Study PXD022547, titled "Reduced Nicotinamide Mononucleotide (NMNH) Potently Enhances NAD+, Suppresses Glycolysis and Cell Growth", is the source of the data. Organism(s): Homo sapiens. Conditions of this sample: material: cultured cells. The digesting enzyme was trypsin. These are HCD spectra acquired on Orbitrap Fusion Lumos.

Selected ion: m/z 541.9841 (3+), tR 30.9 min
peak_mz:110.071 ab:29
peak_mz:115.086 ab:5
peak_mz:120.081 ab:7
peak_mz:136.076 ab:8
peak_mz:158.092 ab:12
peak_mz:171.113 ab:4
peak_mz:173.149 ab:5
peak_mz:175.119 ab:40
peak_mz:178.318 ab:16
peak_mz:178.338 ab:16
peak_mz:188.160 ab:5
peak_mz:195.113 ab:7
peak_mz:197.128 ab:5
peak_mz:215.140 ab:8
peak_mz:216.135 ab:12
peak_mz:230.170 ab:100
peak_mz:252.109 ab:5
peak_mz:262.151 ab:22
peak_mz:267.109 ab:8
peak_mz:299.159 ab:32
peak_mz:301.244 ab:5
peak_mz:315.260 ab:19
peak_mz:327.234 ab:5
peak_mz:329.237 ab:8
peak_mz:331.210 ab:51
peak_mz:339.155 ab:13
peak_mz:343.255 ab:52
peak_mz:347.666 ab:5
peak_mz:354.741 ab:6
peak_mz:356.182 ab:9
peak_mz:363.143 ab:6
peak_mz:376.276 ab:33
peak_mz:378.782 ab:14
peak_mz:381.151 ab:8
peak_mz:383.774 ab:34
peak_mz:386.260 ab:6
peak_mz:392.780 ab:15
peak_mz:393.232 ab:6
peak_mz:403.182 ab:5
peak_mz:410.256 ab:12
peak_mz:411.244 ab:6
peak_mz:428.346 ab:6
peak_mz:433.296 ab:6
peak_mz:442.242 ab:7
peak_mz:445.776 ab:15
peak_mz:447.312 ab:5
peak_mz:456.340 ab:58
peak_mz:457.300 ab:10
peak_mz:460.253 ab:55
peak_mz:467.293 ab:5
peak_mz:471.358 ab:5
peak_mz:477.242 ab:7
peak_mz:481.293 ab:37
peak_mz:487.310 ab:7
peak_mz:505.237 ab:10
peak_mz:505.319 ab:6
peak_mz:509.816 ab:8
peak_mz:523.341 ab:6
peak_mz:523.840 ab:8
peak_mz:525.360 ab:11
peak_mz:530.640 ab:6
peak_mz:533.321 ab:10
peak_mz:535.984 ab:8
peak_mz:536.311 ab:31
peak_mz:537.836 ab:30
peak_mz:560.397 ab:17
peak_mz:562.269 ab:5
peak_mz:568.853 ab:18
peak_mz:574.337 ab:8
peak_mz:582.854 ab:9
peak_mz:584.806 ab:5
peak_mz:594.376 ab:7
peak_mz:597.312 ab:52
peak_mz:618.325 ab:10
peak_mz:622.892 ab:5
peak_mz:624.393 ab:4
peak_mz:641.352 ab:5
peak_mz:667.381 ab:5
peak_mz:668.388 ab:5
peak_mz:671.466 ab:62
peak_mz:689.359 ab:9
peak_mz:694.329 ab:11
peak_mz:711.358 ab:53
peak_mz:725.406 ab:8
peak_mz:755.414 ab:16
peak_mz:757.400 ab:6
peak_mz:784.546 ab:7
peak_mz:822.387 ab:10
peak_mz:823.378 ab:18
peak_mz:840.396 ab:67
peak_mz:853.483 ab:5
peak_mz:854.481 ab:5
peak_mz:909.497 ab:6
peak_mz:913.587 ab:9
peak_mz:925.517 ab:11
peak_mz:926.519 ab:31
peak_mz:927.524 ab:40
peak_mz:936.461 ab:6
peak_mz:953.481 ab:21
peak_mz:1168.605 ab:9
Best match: IISK[TMT6plex]IENHEGVR (secure, 99%)
Monoisotopic mass: 1622.9307 Da
Error: -0.1 ppm
Share of listed intensity explained: 51%
Bonds covered: 7 of 11
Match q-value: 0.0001
Protein: Pyruvate kinase PKM (PKM, P14618)
Protein positions: 267-278
Taxon: Homo sapiens
Precursor neutral mass: 1622.930 Da
Stretches of unproven order: I1-K4, G10-V11
Fragment ions:
mz,ion
175.119,y1
331.210,y3
460.253,y4
597.312,y5
299.159,y5(2+)
711.358,y6
356.182,y6(2+)
840.396,y7
953.481,y8
477.242,y8(2+)
671.466,b4
784.546,b5
392.780,b5(2+)
913.587,b6
457.300,b6(2+)
582.854,b8(2+)
158.092,y1-NH3
442.242,y4-H2O
694.329,y6-NH3
347.666,y6-NH3(2+)
822.387,y7-H2O
823.378,y7-NH3
936.461,y8-NH3
327.234,b4-H2O(2+)
383.774,b5-H2O(2+)
505.319,b7-H2O(2+)
574.337,b8-NH3(2+)
535.984,parent-H2O(3+)
536.311,parent-NH3(3+)
252.109,int NH
267.109,int HE
363.143,int ENH-H2O
381.151,int ENH
110.071,imm(H)
230.170,tag ion